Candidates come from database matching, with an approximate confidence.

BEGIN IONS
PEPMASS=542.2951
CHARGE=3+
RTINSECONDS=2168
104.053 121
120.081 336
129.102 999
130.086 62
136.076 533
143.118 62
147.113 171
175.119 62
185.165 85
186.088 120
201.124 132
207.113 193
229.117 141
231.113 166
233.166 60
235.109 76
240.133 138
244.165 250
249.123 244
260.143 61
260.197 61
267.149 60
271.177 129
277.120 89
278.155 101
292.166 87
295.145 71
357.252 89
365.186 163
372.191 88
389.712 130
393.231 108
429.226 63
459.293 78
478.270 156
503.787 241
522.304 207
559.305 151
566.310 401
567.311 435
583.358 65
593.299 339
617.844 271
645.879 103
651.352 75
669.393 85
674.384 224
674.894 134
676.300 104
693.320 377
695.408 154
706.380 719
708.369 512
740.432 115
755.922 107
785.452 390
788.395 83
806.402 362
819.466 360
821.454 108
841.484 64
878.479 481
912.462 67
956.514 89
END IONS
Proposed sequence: YSKAENILLDLSMK, probability 99%
Modified residues: none; Monoisotopic mass: 1623.8542 Da; Precursor error: +5.7 ppm; Bond coverage: 8 of 13; Protein: histidine kinase (Celly_2659, F0R9Y1); Order not shown by the fragments: Y1-N6
Ion assignments: 104.053 (imm M) | 129.102 (y1-H2O) | 130.086 (y1-NH3) | 136.076 (imm Y) | 147.113 (y1) | 260.143 (y2-H2O) | 278.155 (y2) | 365.186 (y3) | 478.270 (y4) | 593.299 (y5) | 676.300 (b6-NH3) | 693.320 (b6) | 706.380 (y6) | 788.395 (b7-H2O) | 806.402 (b7) | 819.466 (y7)

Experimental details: The study covers Cellulophaga lytica and Pseudosulfitobacter pseudonitzschiae. The sample: material: cells from agar colonies; medium: RMAR agar (1.2% agar). Protein digestion was performed with trypsin. How were the spectra acquired? On Orbitrap Exploris 480, using HCD.